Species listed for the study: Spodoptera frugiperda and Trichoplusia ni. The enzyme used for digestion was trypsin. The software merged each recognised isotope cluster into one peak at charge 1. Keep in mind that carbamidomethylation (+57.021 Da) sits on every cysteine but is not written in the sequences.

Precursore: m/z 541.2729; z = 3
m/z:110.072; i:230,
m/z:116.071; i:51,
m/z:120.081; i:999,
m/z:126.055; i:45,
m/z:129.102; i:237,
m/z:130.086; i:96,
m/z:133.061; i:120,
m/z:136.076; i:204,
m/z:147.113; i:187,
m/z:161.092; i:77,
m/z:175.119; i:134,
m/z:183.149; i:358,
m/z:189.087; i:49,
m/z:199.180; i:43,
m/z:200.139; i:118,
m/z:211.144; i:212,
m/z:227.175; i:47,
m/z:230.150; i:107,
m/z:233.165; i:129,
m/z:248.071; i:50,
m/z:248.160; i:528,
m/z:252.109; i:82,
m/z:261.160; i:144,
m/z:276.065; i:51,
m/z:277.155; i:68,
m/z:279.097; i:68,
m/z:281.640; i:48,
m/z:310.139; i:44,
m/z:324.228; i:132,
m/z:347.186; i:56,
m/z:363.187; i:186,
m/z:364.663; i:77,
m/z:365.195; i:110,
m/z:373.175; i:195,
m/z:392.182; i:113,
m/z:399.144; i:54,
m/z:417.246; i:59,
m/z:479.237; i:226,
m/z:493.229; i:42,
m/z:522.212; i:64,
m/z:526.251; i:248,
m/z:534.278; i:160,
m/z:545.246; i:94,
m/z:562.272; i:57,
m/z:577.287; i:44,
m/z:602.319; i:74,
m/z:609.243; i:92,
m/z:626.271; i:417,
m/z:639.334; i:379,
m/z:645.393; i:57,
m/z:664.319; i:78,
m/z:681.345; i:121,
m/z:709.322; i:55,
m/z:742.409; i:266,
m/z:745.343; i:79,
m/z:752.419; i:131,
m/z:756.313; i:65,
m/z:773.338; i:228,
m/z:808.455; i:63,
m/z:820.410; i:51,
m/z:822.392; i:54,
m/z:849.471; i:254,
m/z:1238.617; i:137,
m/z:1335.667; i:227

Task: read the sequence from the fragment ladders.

Precursor at m/z 541.2729 and 3+, hence neutral mass 1620.797 Da.

y series, C-terminal residue first, counted from water plus a proton (19.018):
y1 147.113: +128.095 = K
y2 248.160: +101.047 = T
y3 363.187: +115.027 = D
y4 526.251: +163.064 = Y
y5 639.334: +113.083 = L/I
y6 752.419: +113.085 = L/I
y7 849.471: +97.052 = P
What is left from the last y ion to MH+: 772.33 = an unassigned stretch

Series: b; read from: N-terminus; start: a proton (1.007):
b ion 365.195: +364.188 = an unassigned stretch
b ion 479.237: +114.042 = N
b ion 626.271: +147.034 = M(+15.99)
b ion 773.338: +147.067 = F

What the steps support is {364.188}NM[+15.9949]FPLLYDTK; they leave the rest open. L = Leu or Ile.

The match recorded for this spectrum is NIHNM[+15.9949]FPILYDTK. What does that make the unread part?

The gap of 364.188 is NIH, calculated 364.186.
Peptide mass: 1620.797 Da (calculated).

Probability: 99%
Assigned peaks:
147.113  y1
248.160  y2
363.187  y3
526.251  y4
639.334  y5
752.419  y6
849.471  y7
365.195  b3
479.237  b4
626.271  b5
773.338  b6
129.102  y1-H2O
130.086  y1-NH3
230.150  y2-H2O
116.071  y2-NH3 2+
347.186  b3-H2O
562.272  b5-CH4SO
609.243  b5-NH3
756.313  b6-NH3
200.139  a2
745.343  a6
183.149  int. PI-CO
199.180  int. IL-CO
211.144  int. PI
227.175  int. IL
252.109  int. HN
277.155  int. LY
279.097  int. YD
324.228  int. PIL
392.182  int. LYD
399.144  int. HNM[+15.9949]
493.229  int. LYDT
602.319  int. PILYD
110.072  imm(H)
120.081  imm(F)
136.076  imm(Y)